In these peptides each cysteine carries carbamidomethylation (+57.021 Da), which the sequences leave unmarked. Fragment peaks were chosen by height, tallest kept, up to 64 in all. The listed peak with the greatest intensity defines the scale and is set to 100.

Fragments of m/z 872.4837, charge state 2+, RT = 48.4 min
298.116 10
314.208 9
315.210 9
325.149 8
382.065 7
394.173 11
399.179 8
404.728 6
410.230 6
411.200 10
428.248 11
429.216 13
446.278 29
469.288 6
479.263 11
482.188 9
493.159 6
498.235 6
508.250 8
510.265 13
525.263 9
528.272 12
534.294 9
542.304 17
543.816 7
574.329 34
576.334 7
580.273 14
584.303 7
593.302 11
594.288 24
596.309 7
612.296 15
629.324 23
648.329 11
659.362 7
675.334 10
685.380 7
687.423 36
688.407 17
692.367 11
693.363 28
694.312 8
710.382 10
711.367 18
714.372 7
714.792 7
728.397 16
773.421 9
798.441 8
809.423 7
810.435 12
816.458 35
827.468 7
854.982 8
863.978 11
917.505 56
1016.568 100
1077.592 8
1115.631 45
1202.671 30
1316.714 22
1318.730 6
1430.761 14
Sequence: SLLNNSVVTELQSALR - 99%
Modifications: none
Calculated mass: 1742.9527 Da
Precursor error: +0.1 ppm
Share of listed intensity explained: 59%
Backbone bonds with an ion: 10 of 15
Precursor neutral mass: 1742.953 Da
Fragment annotation: {"314.208": "b3", "428.248": "b4", "446.278": "y4", "525.263": "b5-17", "542.304": "b5", "574.329": "y5", "612.296": "b6-17", "629.324": "b6", "687.423": "y6", "710.382": "b7-18", "711.367": "b7-17", "728.397": "b7", "798.441": "y7-18", "810.435": "b8-17", "816.458": "y7", "827.468": "b8", "863.978": "precursor-17(2+)", "917.505": "y8", "1016.568": "y9", "1115.631": "y10", "1202.671": "y11", "1316.714": "y12", "1430.761": "y13"}

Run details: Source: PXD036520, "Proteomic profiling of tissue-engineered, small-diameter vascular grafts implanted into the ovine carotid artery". The biological material was derived from Ovis aries. Protease used: trypsin. Instrument | timsTOF Pro.